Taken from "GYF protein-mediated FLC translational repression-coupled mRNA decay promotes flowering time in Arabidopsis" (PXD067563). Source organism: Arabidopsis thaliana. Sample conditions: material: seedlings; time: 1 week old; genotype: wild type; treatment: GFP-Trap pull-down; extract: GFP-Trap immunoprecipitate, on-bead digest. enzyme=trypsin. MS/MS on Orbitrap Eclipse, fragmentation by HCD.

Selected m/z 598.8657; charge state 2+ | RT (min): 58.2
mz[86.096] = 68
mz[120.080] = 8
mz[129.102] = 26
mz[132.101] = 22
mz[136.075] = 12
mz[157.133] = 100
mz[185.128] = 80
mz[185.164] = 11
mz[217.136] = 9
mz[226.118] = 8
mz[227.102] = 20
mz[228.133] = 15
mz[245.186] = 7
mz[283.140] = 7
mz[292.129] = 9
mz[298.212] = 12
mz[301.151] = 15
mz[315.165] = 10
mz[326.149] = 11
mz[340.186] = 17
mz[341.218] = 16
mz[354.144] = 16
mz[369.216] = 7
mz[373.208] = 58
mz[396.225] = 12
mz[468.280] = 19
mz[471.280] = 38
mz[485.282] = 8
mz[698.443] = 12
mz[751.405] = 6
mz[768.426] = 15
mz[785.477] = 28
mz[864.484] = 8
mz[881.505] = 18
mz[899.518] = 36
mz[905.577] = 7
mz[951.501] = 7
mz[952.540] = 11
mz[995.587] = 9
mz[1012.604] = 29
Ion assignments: 132.101 = y1 +L, 245.186 = y2 +L, 471.280 = y4 +PE, 698.443 = y6 +VK, 785.477 = y7 +S, 899.518 = y8 +N, 1012.604 = y9 +L, 185.128 = b2 +AI, 298.212 = b3 +L, 952.540 = b9, 881.505 = y8-H2O, 157.133 = a2, 227.102 = int(PE), 228.133 = int(LN), 283.140 = int(NSV-H2O), 301.151 = int(NSV), 315.165 = int(LNS), 340.186 = int(PEL), 341.218 = int(ILN), 468.280 = int(KPEL), 86.096 = immonium L/I
Possible sequences:
- AILNSVKPELL, probability 0.99
Modifications: none
Formula: C55H97N13O16
Monoisotopic mass: 1195.7176 Da
Error: -0.6 ppm
Backbone bonds with an ion: 7 of 10
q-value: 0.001
Taxon: Arabidopsis thaliana
Peptide ends: one end was not made by the enzyme
Residues the ladder does not order: A1-I2, V6-K7, P8-E9